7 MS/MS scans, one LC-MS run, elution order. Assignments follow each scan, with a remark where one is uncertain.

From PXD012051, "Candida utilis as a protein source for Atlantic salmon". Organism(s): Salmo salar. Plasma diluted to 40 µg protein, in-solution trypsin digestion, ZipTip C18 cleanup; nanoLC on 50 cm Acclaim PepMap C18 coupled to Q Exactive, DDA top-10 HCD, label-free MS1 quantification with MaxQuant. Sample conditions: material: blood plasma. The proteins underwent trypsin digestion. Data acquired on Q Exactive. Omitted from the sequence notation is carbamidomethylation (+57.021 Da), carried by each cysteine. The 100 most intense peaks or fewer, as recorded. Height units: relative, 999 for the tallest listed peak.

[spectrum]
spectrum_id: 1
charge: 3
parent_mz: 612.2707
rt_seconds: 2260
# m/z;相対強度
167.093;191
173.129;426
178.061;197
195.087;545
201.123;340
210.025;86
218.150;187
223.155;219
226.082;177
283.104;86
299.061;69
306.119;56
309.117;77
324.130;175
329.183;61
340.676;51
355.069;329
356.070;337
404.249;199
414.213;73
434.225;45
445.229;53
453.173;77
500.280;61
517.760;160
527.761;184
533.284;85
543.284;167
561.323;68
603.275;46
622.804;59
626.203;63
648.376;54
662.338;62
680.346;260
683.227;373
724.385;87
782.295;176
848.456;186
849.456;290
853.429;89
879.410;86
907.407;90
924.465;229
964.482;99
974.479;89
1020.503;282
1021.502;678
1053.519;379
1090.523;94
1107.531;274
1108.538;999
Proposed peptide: GHEEDDVPEFHSH[+15.9949]GVK
Confidence: favoured
Competing matches: none close
Measured neutral mass: 1833.790 Da
Peak assignments: 167.093 (a2), 195.087 (b2), 306.119 (b3-H2O), 324.130 (b3), 340.676 (y6 2+), 414.213 (y7 2+), 453.173 (b4), 543.284 (y5), 662.338 (y6-H2O), 680.346 (y6), 683.227 (b6), 782.295 (b7), 1053.519 (y9)

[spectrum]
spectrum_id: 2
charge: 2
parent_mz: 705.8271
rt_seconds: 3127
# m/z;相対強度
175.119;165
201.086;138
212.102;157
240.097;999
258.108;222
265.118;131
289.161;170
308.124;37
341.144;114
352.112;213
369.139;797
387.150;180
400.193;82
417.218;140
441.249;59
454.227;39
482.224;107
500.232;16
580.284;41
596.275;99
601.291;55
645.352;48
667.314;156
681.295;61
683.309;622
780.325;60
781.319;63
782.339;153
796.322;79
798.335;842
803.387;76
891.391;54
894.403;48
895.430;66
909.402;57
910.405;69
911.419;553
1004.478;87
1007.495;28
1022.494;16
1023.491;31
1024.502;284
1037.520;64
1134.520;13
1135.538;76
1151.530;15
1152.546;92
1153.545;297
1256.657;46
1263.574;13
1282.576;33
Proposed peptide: unassigned
Measured neutral mass: 1409.640 Da

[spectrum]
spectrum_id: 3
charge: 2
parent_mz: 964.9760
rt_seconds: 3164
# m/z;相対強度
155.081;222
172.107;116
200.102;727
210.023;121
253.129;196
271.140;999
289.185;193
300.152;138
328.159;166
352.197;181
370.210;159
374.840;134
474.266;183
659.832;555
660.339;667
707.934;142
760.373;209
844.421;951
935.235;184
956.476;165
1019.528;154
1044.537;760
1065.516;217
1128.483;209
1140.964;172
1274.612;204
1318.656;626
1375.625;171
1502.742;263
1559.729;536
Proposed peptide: QAAVGPMTESLGQGQGQAAK
Confidence: probable
Competing matches: none close
Chemical formula: C79H133N25O29S | Calculated monoisotopic mass: 1927.9422 Da | Protein: Apolipoprotein A-II (LOC106605687, A0A1S3RYP1) | Measured neutral mass: 1927.937 Da
Peak assignments: 155.081 (internal GP), 172.107 (a2), 200.102 (b2), 253.129 (b3-H2O), 271.140 (b3), 289.185 (y3), 328.159 (internal GQAA), 352.197 (b4-H2O), 370.210 (b4), 474.266 (y5), 844.421 (y9), 956.476 (p-NH3 2+), 1044.537 (y11), 1274.612 (y13), 1502.742 (y15), 1559.729 (y16)

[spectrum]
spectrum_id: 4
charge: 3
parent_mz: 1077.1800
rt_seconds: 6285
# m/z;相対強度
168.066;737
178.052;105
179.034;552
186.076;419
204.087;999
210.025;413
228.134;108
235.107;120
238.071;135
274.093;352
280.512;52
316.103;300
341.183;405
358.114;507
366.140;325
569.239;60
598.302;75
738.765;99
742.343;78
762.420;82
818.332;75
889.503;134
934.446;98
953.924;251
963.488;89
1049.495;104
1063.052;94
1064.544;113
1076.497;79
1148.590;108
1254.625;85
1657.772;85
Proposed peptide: YAEENN[+0.9840]GINVVTGPIFDNNYDGLRDTTVK
Confidence: uncertain
Competing matches: YAEEN[+0.9840]NGINVVTGPIFDNNYDGLRDTTVK, outside chance
Measured neutral mass: 3228.518 Da
Peak assignments (first sequence): 235.107 (b2), 889.503 (y8), 934.446 (y16 2+), 1063.052 (y19 2+), 1254.625 (y23 2+), 1657.772 (y14)

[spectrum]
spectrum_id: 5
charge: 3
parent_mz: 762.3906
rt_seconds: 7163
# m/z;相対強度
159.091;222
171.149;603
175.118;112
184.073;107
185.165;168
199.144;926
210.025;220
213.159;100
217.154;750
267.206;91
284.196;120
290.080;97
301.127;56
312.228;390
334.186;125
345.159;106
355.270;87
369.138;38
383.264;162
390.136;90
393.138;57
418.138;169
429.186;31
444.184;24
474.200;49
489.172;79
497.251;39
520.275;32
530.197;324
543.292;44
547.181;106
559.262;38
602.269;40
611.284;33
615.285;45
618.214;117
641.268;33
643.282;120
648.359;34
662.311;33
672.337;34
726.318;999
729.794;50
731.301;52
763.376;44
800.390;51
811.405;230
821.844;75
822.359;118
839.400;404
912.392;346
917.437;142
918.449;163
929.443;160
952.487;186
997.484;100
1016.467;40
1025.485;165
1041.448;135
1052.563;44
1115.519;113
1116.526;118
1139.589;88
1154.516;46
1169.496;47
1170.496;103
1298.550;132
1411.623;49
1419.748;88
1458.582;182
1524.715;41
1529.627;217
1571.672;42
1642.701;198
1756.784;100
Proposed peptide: VVIACEQEWPVHYGGDIIVV as its M+2 isotope
Confidence: probable
Competing matches: none close
Chemical formula: C105H159N25O30S | Calculated monoisotopic mass: 2282.1405 Da | Protein: Ribonuclease-like 3 (LOC106604501, A0A1S3RS25) | Measured neutral mass: 2284.150 Da (M+2 peak)
Peak assignments: 159.091 (imm(W)), 171.149 (a2), 199.144 (b2), 217.154 (y2), 284.196 (internal VIA), 312.228 (b3), 334.186 (internal PVH), 345.159 (internal IAC), 355.270 (a4), 383.264 (b4), 393.138 (internal YGGD), 418.138 (internal CEQ), 444.184 (internal QEW), 474.200 (internal IACE), 489.172 (internal ACEQ), 497.251 (internal PVHY), 543.292 (b5), 547.181 (internal CEQE), 672.337 (b6), 800.390 (b7), 929.443 (b8), 1025.485 (b18-NH3 2+), 1115.519 (b9), 1116.526 (b9 M+1)

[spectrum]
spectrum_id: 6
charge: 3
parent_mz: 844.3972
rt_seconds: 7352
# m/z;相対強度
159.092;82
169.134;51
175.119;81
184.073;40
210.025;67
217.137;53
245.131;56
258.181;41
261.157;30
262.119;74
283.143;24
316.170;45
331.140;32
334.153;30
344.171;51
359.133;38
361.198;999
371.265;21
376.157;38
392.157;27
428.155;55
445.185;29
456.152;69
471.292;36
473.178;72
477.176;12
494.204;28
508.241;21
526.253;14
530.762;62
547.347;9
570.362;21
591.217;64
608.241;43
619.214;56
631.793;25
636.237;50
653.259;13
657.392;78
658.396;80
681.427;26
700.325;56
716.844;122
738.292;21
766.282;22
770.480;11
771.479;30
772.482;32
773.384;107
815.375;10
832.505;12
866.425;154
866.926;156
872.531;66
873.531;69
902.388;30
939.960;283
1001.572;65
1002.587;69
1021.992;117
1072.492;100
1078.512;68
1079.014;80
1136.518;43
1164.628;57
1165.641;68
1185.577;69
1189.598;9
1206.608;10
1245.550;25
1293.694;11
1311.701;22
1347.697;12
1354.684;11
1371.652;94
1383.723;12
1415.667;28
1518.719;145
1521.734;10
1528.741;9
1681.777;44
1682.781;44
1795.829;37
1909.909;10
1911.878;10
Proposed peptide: GGFNNYFWIGLSDRELEGDWR
Confidence: secure
Competing matches: none close
Chemical formula: C116H159N31O34 | Calculated monoisotopic mass: 2530.1666 Da | Measured neutral mass: 2530.170 Da
Peak assignments: 159.092 (imm(W)), 175.119 (y1), 262.119 (b3), 334.153 (internal FW), 344.171 (y2-NH3), 359.133 (b4-NH3), 361.198 (y2), 376.157 (b4), 392.157 (internal NNY), 473.178 (b5-NH3), 530.762 (y8 2+), 631.793 (y10 2+), 636.237 (b6-NH3), 716.844 (y12 2+), 773.384 (y13 2+), 866.425 (y14 2+), 866.926 (y14 2+ M+1), 939.960 (y15 2+), 1078.512 (y17 2+), 1079.014 (y17 2+ M+1), 1245.550 (y10-NH3), 1528.741 (y13-NH3)

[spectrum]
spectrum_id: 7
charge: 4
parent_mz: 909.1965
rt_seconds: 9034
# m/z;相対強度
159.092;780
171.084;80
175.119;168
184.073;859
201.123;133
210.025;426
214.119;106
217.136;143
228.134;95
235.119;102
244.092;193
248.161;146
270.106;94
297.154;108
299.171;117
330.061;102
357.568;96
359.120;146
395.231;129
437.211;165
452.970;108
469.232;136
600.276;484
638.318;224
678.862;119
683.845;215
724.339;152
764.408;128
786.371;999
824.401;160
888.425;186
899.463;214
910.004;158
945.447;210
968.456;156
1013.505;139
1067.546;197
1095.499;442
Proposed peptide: IMPHVNEFVNELNAFDFKQMVDNISVYFDR as its M+2 isotope
Confidence: favoured
Competing matches: none close
Measured neutral mass: 3632.757 Da (M+2 peak)
Peak assignments: 175.119 (y1), 217.136 (a2), 299.171 (internal LNA), 437.211 (y3), 600.276 (y4), 724.339 (internal PHVNEF), 786.371 (y6), 899.463 (y7), 968.456 (b8), 1013.505 (y8), 1067.546 (b9)